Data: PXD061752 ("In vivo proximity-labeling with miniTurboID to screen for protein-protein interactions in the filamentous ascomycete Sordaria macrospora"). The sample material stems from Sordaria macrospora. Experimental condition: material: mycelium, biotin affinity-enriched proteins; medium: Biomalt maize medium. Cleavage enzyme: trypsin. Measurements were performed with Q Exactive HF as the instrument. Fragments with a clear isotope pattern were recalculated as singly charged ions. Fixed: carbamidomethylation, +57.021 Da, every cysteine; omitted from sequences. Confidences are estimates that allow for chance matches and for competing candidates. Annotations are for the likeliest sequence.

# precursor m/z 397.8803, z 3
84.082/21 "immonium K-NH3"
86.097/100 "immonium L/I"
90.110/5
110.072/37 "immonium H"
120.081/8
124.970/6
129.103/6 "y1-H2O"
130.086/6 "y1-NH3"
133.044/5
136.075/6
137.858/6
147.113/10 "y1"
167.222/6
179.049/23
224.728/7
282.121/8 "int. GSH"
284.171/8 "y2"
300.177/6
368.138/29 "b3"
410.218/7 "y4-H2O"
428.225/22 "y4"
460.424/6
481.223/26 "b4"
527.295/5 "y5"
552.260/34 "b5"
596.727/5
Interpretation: [Formyl]-MAHLAIVGSHK
Certainty: high, 85%
Alternative assignments: none
PTMs: formylation on the N-terminus; Molecular formula: C52H86N16O14S; Error: -3.3 ppm; Matched intensity: 78%; Bond coverage: 7 of 10; Protein match: Alpha-1,4 glucan phosphorylase (SMACR_09126, A0A8S8ZGG3); Location: 491-501; Observed mass: 1190.619 Da; Order taken from the database: M1-H3, G8-S9